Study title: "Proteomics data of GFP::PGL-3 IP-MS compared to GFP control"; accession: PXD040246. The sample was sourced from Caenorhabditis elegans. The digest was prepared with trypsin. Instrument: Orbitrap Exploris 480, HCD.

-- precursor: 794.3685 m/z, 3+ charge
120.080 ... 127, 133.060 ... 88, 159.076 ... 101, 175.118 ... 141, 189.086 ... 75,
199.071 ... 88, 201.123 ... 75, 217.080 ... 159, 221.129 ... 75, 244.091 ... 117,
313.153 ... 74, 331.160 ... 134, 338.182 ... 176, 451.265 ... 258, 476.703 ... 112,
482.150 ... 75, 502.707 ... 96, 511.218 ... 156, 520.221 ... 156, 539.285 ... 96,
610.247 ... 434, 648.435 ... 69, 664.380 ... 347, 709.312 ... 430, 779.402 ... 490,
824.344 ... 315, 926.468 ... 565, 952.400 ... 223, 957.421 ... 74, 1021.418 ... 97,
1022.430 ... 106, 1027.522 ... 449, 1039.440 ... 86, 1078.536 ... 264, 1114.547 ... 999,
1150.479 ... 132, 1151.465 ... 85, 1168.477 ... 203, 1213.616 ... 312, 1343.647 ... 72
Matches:
- TGATC[+47.9847]KVDQSEVSTFDNVIYR	0.90
Chemical formula: C99H157N27O39S
Monoisotopic mass: 2380.0853 Da
Precursor error: -0.7 ppm
Bonds covered: 17 of 20
Observed mass: 2380.084 Da
Peak annotations:
120.080 ... 127 imm(F), 133.060 ... 88 n/a, 159.076 ... 101 b2, 175.118 ... 141 y1, 189.086 ... 75 ST internal,
199.071 ... 88 SE-18 internal, 201.123 ... 75 n/a, 217.080 ... 159 SE internal, 221.129 ... 75 n/a, 244.091 ... 117 DQ internal,
313.153 ... 74 b4-18, 331.160 ... 134 b4, 338.182 ... 176 y2, 451.265 ... 258 y3, 476.703 ... 112 b9^2,
482.150 ... 75 b5, 502.707 ... 96 n/a, 511.218 ... 156 b10-18^2, 520.221 ... 156 b10^2, 539.285 ... 96 n/a,
610.247 ... 434 b6, 648.435 ... 69 n/a, 664.380 ... 347 y5, 709.312 ... 430 b7, 779.402 ... 490 y6,
824.344 ... 315 b8, 926.468 ... 565 y7, 952.400 ... 223 b9, 957.421 ... 74 n/a, 1021.418 ... 97 b10-18,
1022.430 ... 106 b10-18 iso1, 1027.522 ... 449 y8, 1039.440 ... 86 b10, 1078.536 ... 264 n/a, 1114.547 ... 999 y9,
1150.479 ... 132 n/a, 1151.465 ... 85 n/a, 1168.477 ... 203 b11, 1213.616 ... 312 y10, 1343.647 ... 72 n/a